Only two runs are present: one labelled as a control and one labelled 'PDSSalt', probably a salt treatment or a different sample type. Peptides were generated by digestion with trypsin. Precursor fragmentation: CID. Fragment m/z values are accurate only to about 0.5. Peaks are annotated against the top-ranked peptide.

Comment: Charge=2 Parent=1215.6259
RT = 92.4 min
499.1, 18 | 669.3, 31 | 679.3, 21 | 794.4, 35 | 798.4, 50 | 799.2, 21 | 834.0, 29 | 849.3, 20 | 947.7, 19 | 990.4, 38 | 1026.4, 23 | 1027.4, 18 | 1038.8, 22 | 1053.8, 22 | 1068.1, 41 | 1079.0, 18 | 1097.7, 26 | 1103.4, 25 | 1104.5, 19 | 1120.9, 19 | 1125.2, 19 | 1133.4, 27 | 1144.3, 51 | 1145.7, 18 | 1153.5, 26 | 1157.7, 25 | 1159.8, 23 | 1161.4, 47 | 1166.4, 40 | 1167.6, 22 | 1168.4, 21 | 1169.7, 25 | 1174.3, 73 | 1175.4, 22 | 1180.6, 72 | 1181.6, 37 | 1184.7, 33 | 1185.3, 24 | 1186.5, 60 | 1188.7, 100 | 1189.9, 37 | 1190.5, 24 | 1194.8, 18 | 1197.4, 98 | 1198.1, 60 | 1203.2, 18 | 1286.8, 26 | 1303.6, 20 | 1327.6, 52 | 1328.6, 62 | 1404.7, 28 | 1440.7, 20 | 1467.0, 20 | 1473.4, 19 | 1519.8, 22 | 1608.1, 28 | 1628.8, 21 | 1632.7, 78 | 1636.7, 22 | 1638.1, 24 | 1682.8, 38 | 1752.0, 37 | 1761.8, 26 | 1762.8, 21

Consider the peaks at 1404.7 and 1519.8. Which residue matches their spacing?
The interval measures 115.1 and matches aspartate (D), residue mass 115.0.

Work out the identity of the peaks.
499.1: b5-NH3
669.3: y6
679.3: b6
794.4: b7
798.4: y7
799.2: y7 M+1
990.4: b9
1026.4: y9
1027.4: y9 M+1
1068.1: y19^2+
1097.7: y10
1103.4: b10
1104.5: b10 M+1
1186.5: b11-H2O
1327.6: y12
1404.7: b13
1440.7: y13
1519.8: b14
1632.7: b15
1636.7: y15
1752.0: y16
1761.8: b16
1762.8: b16 M+1

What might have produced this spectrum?
[Gln->pyro-Glu]-QALYGYDPVLTEADLEPNIVVK, 99%